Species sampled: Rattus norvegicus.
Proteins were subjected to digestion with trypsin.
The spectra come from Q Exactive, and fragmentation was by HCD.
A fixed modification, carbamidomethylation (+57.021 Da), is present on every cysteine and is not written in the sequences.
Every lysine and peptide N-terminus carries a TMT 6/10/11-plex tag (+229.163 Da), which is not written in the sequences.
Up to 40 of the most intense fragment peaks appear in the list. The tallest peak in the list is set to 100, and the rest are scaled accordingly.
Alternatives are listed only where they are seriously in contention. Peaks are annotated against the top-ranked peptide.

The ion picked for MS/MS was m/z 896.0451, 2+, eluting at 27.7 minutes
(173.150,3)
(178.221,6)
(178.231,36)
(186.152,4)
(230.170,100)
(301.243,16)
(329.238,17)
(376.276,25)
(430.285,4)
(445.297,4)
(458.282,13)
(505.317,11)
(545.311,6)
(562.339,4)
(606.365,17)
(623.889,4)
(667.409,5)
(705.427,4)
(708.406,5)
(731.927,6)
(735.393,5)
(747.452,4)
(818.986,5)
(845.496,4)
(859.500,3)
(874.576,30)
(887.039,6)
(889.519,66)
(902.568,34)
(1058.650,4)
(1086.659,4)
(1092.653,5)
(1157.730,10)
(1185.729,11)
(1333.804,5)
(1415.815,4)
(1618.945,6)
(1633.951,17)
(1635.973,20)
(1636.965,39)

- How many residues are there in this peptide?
  It has 10 residues.

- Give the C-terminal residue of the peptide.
  That is lysine (K).

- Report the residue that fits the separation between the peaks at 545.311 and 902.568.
  The step is 357.257; lysine (K) with a TMT 6/10/11-plex tag has residue mass 357.258 and matches it.

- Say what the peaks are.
  y1 +K (376.276) | y2 +E (505.317) | y3 +T (606.365) | y4 +V (705.427) | y6 +PS (889.519) | y7^2 +K (623.889) | y8 +S (1333.804) | y8^2 (667.409) | y9^2 +E (731.927) | b1 +V (329.238) | b2 +E (458.282) | b3 +S (545.311) | b4 +K (902.568) | b6 +PS (1086.659) | b7 +V (1185.729) | b9 +TE (1415.815) | b9^2 (708.406) | a1 (301.243) | a2 (430.285) | a4 (874.576) | a7 (1157.730) | precursor-H2O^2 (887.039) | internal SK (445.297) | intact tag (230.170)

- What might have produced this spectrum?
  * VESKPSVTEK | very strong, 99%

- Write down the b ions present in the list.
  b1, b2, b3, b4, b6, b7 and b9.

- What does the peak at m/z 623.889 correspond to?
  That's y7^2 at m/z 623.889, in other words the last 7 residues (KPSVTEK), charge 2+.

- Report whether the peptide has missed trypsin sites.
  No missed cleavages.